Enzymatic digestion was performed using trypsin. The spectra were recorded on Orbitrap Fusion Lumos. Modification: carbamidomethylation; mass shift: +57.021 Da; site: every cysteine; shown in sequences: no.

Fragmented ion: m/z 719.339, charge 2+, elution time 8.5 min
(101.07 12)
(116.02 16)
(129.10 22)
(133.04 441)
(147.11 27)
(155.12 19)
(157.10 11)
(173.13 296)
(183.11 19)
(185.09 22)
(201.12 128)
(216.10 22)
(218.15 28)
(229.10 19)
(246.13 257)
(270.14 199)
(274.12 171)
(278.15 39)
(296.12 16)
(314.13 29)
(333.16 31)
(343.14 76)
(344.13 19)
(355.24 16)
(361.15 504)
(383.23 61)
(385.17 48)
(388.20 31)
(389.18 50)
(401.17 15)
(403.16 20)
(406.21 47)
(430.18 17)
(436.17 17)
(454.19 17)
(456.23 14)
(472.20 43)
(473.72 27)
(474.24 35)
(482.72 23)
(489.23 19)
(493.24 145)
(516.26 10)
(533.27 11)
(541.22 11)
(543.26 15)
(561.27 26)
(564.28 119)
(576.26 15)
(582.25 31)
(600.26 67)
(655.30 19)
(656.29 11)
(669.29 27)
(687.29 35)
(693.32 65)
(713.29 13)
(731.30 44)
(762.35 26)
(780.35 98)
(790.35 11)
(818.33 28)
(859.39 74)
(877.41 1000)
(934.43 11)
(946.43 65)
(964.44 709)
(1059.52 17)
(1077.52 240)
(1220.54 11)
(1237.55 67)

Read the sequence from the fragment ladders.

A precursor at m/z 719.339 with charge 2+ means a neutral mass of 1436.663 Da.

y ladder from the C-terminus, baseline water + proton = 19.018:
y1 147.11: +128.09 = K
y2 278.15: +131.04 = M
y3 406.21: +128.06 = Q
y4 493.24: +87.03 = S
y5 564.28: +71.04 = A
y6 693.32: +129.04 = E
y7 780.35: +87.03 = S
y8 877.41: +97.06 = P
y9 964.44: +87.03 = S
y10 1077.52: +113.08 = L/I
y11 1237.55: +160.03 = C(+57.02)
Beyond the last y ion, up to the whole peptide (MH+): 200.12 = a gap (could be L/I + S, or T + V, in either order)

b series, reading in from the N-terminus, initial value a proton (1.007):
b2 201.12: +200.11 = a gap (could be L/I + S, or T + V, in either order)
b3 361.15: +160.03 = C(+57.02)
b4 474.24: +113.09 = L/I
b5 561.27: +87.03 = S

Partial sequence: {200.11}CLSPSEASQMK. Read L as L or I.

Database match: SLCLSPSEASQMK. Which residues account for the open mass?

200.11 = SL (calculated 200.116)
Total: 1436.664 Da calculated, 1436.663 Da from the precursor.

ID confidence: 0.99
Matched peaks: 147.11: y1, 278.15: y2, 406.21: y3, 493.24: y4, 564.28: y5, 693.32: y6, 780.35: y7, 877.41: y8, 964.44: y9, 482.72: y9(2+), 1077.52: y10, 1237.55: y11, 201.12: b2, 361.15: b3, 474.24: b4, 561.27: b5, 129.10: y1-18, 388.20: y3-18, 389.18: y3-17, 762.35: y7-18, 859.39: y8-18, 946.43: y9-18, 473.72: y9-18(2+), 1059.52: y10-18, 1220.54: y11-17, 183.11: b2-18, 343.14: b3-18, 456.23: b4-18, 543.26: b5-18, 173.13: a2, 333.16: a3, 533.27: a5, 157.10: internal SP-28, 185.09: internal SP, 216.10: internal SQ, 246.13: internal LC-28, 274.12: internal LC, 296.12: internal PSE-18, 314.13: internal PSE, 385.17: internal PSEA, 401.17: internal SPSE, 472.20: internal PSEAS, 600.26: internal PSEASQ, 101.07: Imm-Q, 133.04: Imm-C(cam)